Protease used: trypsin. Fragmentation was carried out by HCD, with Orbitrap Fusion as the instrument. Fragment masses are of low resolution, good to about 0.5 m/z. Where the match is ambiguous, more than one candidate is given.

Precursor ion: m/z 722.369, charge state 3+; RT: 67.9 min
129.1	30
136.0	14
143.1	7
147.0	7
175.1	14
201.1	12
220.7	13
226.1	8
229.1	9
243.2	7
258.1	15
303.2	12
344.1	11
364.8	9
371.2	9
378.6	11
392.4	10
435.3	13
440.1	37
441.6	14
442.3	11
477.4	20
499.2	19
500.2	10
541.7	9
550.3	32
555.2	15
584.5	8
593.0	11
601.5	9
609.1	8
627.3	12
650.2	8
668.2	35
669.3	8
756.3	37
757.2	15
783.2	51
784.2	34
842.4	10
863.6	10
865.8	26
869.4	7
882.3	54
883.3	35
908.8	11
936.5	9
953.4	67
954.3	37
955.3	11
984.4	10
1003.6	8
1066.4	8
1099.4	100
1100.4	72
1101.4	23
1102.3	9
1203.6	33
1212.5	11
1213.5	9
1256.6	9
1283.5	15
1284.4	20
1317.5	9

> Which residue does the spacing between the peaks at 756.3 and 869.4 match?
Gap: 113.1 | Match: leucine or isoleucine (L/I) | Residue mass: 113.1

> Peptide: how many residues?
18 residues.

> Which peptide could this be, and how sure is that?
TRLQQELDDIAVDLDHQR
Probability correct: 99%
Lower-ranked matches: n/a

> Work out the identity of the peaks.
1099.4 b9+ | 1100.4 b9+ isotope | 953.4 y8+ | 882.3 y7+ | 783.2 y6+ | 440.1 y3+ | 756.3 b6+ | 668.2 y5+ | 883.3 y7+ isotope | 550.3 b9++ | 477.4 y8++ | 499.2 b4+ | 258.1 b2+ | 757.2 b6+ isotope | 555.2 y4+ | 1283.5 b11+ | 175.1 y1+ | 441.6 y7++ | 220.7 y3++ | 435.3 b7++ | 627.3 b5+ | 1212.5 b10+ | 378.6 b6++ | 984.4 b8+ | 392.4 y6++ | 863.6 b15++ | 1213.5 b10+ isotope | 371.2 b3+ | 541.7 b9-NH3++ or b9-H2O++ | 1066.4 y9+ | 669.3 y5+ isotope | 650.2 y5-H2O+ | 609.1 b5-H2O+ | 143.1 y2-H2O++ | 869.4 b7+

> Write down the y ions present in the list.
y1, y3, y4, y5, y6, y7, y8 and y9.